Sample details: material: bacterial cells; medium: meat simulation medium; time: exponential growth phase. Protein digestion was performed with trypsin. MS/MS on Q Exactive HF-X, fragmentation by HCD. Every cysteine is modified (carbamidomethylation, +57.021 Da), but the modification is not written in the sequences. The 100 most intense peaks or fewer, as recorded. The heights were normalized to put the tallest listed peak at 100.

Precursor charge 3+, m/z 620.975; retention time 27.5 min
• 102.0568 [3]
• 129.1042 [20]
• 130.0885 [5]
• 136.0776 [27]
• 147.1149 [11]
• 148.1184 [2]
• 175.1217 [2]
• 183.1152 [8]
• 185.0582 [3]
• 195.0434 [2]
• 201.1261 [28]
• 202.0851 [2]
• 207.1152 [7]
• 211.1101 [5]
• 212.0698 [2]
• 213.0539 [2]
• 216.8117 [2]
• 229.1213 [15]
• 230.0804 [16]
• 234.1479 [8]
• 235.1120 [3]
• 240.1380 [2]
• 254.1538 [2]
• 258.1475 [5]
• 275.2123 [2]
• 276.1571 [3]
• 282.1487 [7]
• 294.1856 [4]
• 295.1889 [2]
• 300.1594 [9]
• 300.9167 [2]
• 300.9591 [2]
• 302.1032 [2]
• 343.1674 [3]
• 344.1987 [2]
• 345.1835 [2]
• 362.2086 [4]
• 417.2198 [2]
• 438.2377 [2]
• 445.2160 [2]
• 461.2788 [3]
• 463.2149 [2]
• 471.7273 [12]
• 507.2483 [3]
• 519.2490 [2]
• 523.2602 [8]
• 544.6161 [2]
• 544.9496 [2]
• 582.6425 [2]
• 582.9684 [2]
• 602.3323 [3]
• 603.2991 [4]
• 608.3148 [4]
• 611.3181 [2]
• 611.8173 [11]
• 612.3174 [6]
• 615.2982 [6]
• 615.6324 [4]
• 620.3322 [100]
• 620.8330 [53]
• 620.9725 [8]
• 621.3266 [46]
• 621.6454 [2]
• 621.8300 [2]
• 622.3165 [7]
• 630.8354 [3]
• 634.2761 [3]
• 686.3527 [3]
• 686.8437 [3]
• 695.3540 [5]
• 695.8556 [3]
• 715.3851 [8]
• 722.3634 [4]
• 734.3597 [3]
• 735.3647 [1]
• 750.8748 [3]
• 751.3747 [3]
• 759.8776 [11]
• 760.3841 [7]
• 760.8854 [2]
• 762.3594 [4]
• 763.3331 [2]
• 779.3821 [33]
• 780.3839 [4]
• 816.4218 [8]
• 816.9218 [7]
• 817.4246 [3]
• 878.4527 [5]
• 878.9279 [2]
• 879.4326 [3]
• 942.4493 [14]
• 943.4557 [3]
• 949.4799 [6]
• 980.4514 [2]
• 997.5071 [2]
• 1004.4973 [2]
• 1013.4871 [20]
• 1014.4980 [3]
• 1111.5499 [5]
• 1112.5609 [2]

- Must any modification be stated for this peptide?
  None to report.

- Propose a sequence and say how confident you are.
  DNLEEQKELKDNEEK [99%]

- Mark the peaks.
  129.1042 is y1-H2O, 230.0804 is b2, 147.1149 is y1, 759.8776 is y12²⁺, 816.4218 is y13²⁺, 620.9725 is prec³⁺, 760.3841 is y12²⁺ iso1, 816.9218 is y13²⁺ iso1, 615.2982 is prec-NH3³⁺, 130.0885 is y1-NH3, 695.3540 is y11²⁺, 258.1475 is y2-H2O, 615.6324 is prec-NH3³⁺ iso1, 276.1571 is y2, 751.3747 is y12-NH3²⁺, 634.2761 is y5, 695.8556 is y11²⁺ iso1, 750.8748 is y12-H2O²⁺, 817.4246 is y13²⁺ iso2, 102.0568 is E immonium, 686.8437 is y11-NH3²⁺, 686.3527 is y11-H2O²⁺, 630.8354 is y10²⁺, 343.1674 is b3, 202.0851 is a2, 212.0698 is b2-H2O, 519.2490 is y4, 213.0539 is b2-NH3, 544.9496 is y13³⁺ iso1, 760.8854 is y12²⁺ iso2, 148.1184 is y1 iso1, 544.6161 is y13³⁺, 438.2377 is y7²⁺, 1004.4973 is y8
Likely also present: EVAYGNM[+15.9949]VQSK [z=2] - 229.1213 is b2, 234.1479 is y2, 300.1594 is b3, 362.2086 is y3, 461.2788 is y4, 608.3148 is y5, 722.3634 is y6, 779.3821 is y7, 942.4493 is y8, 1013.4871 is y9, 1112.5609 is y10